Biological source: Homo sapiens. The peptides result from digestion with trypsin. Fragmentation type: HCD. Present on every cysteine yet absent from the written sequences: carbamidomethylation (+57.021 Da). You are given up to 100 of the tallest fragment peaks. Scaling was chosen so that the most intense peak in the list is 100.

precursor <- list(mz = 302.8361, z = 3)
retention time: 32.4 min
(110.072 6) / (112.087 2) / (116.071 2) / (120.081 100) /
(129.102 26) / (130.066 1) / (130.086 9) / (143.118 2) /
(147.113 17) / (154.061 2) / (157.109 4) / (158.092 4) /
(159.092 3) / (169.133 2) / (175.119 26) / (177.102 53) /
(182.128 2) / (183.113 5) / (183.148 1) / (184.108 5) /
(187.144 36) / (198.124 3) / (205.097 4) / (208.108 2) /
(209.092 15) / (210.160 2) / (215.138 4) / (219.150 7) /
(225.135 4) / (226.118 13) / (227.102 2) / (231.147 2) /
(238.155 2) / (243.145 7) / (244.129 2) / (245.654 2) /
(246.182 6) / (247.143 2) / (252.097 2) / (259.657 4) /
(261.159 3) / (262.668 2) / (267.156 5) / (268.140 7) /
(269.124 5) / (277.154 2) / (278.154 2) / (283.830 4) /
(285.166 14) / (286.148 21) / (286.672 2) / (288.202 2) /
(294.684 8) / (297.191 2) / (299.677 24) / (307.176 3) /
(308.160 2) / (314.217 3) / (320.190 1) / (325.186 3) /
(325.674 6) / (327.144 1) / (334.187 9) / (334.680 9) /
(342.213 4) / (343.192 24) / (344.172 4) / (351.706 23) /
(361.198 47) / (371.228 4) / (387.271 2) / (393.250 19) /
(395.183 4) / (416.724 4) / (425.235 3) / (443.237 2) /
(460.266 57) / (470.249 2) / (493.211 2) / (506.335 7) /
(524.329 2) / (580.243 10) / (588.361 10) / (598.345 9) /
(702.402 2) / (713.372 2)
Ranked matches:
1) GFNKVWR (0.99)
Mods: none
Theoretical neutral mass: 905.4872 Da
Matched intensity: 51%
Bond coverage: 6 of 6
Protein match: Paired amphipathic helix protein Sin3a (SIN3A, Q96ST3)
Protein positions: 712-718
Taxon: Homo sapiens
Order not shown by the fragments: none
Peak identities: {"175.119": "y1", "361.198": "y2", "460.266": "y3", "588.361": "y4", "294.684": "y4^2", "702.402": "y5", "351.706": "y5^2", "425.235": "y6^2", "283.830": "y6^3", "205.097": "b2", "157.109": "y1-18", "158.092": "y1-17", "344.172": "y2-17", "443.237": "y3-17", "343.192": "y5-17^2", "416.724": "y6-17^2", "177.102": "a2", "243.145": "internal NK", "342.213": "internal NKV", "112.087": "imm(R-17)", "120.081": "imm(F)", "159.092": "imm(W)"}